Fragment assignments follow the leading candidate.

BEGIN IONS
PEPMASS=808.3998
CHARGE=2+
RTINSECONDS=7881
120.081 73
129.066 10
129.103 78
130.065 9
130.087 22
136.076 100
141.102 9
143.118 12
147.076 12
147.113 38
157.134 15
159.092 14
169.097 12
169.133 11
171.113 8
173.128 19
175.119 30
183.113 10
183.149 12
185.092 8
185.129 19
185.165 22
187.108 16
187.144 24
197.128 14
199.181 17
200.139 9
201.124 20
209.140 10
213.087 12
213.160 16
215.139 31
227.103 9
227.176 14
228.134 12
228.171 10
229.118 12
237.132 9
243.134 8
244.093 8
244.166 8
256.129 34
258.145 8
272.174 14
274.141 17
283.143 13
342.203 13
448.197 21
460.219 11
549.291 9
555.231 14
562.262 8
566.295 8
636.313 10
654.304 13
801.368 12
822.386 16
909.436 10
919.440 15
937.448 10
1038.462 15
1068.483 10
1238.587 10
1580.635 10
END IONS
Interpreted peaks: y1 +K 147.113 | y5 549.291 | y6 +S 636.313 | y7 +W 822.386 | y8 +S 909.436 | y9 +E 1038.462 | y11 +SI 1238.587 | b2 +LT 215.139 | y1-H2O 129.103 | y1-NH3 130.087 | b2-H2O 197.128 | a2 187.144 | imm Y 136.076 | imm W 159.092
Possible sequences: {"LTYSIESWSSDLSK": "99%"}
Mods: none
Formula: C72H110N16O26
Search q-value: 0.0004
Protein's organism: Caenorhabditis elegans
Neutral mass: 1614.785 Da
Residues whose order the peaks leave open: L1-T2, S4-I5, S10-S13

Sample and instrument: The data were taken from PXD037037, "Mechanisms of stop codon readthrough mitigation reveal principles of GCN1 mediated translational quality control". The study's record names Caenorhabditis elegans and Homo sapiens. enzyme=trypsin. The mass spectrometer used was Q Exactive HF, with HCD as the fragmentation method.